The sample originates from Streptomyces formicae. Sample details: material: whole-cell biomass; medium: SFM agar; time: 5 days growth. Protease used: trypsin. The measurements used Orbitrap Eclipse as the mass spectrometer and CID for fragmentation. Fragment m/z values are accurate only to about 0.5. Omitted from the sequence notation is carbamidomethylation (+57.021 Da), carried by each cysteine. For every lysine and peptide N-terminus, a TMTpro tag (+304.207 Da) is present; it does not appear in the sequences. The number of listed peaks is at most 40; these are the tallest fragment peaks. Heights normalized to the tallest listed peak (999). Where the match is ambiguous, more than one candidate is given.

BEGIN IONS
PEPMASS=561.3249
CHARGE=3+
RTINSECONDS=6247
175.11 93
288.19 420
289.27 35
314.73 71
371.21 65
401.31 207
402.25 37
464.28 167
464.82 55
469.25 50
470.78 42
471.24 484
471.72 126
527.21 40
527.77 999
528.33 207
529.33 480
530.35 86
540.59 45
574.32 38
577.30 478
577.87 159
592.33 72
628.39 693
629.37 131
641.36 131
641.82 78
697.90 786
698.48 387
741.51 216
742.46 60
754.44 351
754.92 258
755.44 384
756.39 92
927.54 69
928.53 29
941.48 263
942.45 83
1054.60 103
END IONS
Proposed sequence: EGTYWLVQLLR, 99%
Calculated mass: 1680.9524 Da
Precursor error: +0.3 ppm
Order taken from the database: E1-T3
Annotated peaks:
y1: 175.11
y2: 288.19
y5++: 314.73
y6++: 371.21
y3: 401.31
y3 M+1: 402.25
y7++: 464.28
b5++: 471.24
b6++: 527.77
y4: 529.33
y4 M+1: 530.35
b3-H2O: 574.32
b7++: 577.30
b3: 592.33
y5: 628.39
y5 M+1: 629.37
b8++: 641.36
b9++: 697.90
y6: 741.51
y6 M+1: 742.46
b10++: 754.44
b4: 755.44
b4 M+1: 756.39
y7: 927.54
y7 M+1: 928.53
b5: 941.48
b5 M+1: 942.45
b6: 1054.60